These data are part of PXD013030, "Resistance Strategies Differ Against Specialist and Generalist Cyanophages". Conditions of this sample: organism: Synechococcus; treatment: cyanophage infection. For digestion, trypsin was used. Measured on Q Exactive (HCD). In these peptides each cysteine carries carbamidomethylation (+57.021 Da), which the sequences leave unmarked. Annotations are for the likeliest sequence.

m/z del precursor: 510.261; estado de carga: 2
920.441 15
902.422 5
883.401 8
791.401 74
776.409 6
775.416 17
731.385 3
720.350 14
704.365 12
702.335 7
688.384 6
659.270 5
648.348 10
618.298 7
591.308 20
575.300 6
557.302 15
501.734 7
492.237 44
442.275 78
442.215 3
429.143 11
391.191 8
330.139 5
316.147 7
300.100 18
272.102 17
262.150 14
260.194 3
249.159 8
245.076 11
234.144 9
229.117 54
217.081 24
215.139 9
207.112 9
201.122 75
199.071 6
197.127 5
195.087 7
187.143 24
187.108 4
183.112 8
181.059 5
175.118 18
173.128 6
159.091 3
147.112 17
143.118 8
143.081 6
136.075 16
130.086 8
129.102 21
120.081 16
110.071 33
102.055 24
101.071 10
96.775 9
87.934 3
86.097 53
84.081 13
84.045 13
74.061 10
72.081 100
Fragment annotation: 72.081 is imm(V), 84.045 is imm(E-H2O), 102.055 is imm(E), 120.081 is imm(F), 175.118 is y1, 197.127 is internal PV, 199.071 is internal ES-H2O, 201.122 is a2, 217.081 is internal ES, 229.117 is b2, 316.147 is b3, 442.275 is y4, 557.302 is y5, 704.365 is y6, 791.401 is y7, 920.441 is y8
Best match: VESFDPVAR (prob. 99%)
Formula: C45H70N12O15; Bonds covered: 6 of 8